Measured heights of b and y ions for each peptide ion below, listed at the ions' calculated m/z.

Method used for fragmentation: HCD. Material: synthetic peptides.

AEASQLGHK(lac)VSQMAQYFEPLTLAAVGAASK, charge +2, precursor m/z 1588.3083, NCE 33
[
147.113; 13 [y1]
234.145; 27 [y2]
305.182; 42 [y3]
433.241; 100 [y5]
532.309; 55 [y6]
600.299; 14 [b6]
603.346; 57 [y7]
674.383; 52 [y8]
787.467; 23 [y9]
794.379; 48 [b8]
888.515; 29 [y10]
901.431; 16 [b16++]
994.495; 100 [b9]
1093.564; 75 [b10]
1098.652; 71 [y12]
1180.596; 19 [b11]
1308.654; 24 [b12]
1374.763; 22 [y14]
1439.695; 29 [b13]
1510.732; 26 [b14]
1638.790; 25 [b15]
]

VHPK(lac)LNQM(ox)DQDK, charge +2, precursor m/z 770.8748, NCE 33
[
147.113; 6 [y1]
237.135; 100 [b2]
262.140; 6 [y2]
390.198; 7 [y3]
505.225; 8 [y4]
604.285; 4 [y9++]
652.261; 4 [y5]
652.811; 56 [y10++]
721.341; 10 [y11++]
761.430; 3 [b6]
894.362; 12 [y7]
1007.446; 18 [y8]
1207.562; 5 [y9]
1304.615; 70 [y10]
]

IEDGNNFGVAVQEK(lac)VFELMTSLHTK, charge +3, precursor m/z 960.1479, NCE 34
[
147.113; 22 [y1]
243.134; 11 [b2]
248.160; 5 [y2]
358.161; 6 [b3]
385.219; 13 [y3]
585.336; 6 [y5]
686.383; 18 [y6]
817.424; 12 [y7]
930.508; 21 [y8]
931.490; 12 [y15++]
1059.550; 12 [y9]
1206.619; 100 [y10]
1305.687; 14 [y11]
1505.803; 9 [y12]
1634.846; 7 [y13]
]

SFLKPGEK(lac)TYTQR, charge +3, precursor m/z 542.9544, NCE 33
[
175.119; 12 [y1]
202.616; 1 [y3++]
235.108; 26 [b2]
284.148; 1 [y4++]
287.173; 1 [b5++]
303.178; 5 [y2]
334.672; 1 [y5++]
348.192; 4 [b3]
404.225; 21 [y3]
434.730; 2 [y6++]
476.287; 1 [b4]
480.263; 1 [b8++]
499.251; 1 [y7++]
567.289; 51 [y4]
576.288; 100 [y9++]
630.361; 1 [b6]
640.336; 26 [y10++]
668.336; 42 [y5]
696.878; 10 [y11++]
759.404; 3 [b7]
770.412; 1 [y12++]
868.452; 10 [y6]
959.520; 2 [b8]
997.495; 3 [y7]
1054.516; 15 [y8]
1060.567; 1 [b9]
1151.569; 53 [y9]
1279.664; 1 [y10]
]

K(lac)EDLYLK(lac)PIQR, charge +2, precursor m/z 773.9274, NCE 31
[
175.119; 64 [y1]
303.178; 14 [y2]
330.166; 60 [b2]
357.219; 9 [y5++]
413.761; 2 [y6++]
416.262; 4 [y3]
445.193; 94 [b3]
495.293; 3 [y7++]
513.314; 100 [y4]
558.277; 23 [b4]
713.430; 60 [y5]
721.340; 11 [b5]
826.515; 63 [y6]
834.424; 11 [b6]
989.578; 82 [y7]
1102.662; 24 [y8]
1131.593; 2 [b8]
1217.689; 58 [y9]
1346.731; 17 [y10]
]

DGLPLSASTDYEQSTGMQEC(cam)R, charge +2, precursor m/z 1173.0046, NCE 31
[
173.056; 4 [b2]
175.119; 100 [y1]
286.140; 43 [b3]
335.150; 33 [y2]
383.193; 46 [b4]
464.192; 47 [y3]
496.277; 21 [b5]
592.251; 62 [y4]
654.346; 8 [b7]
723.291; 16 [y5]
780.313; 53 [y6]
881.360; 26 [y7]
968.392; 74 [y8]
1030.438; 65 [y18++]
1096.451; 45 [y9]
1225.494; 56 [y10]
1388.557; 48 [y11]
1503.584; 13 [y12]
1604.632; 49 [y13]
1691.664; 77 [y14]
1762.701; 31 [y15]
1849.733; 11 [y16]
]

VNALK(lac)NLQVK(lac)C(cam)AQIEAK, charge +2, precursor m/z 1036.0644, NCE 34
[
147.113; 14 [y1]
214.119; 63 [b2]
218.150; 23 [y2]
285.156; 100 [b3]
347.193; 16 [y3]
398.240; 13 [b4]
460.277; 22 [y4]
588.335; 13 [y5]
598.356; 11 [b5]
659.372; 24 [y6]
712.399; 6 [b6]
825.483; 10 [b7]
953.541; 2 [b8]
1052.610; 3 [b9]
]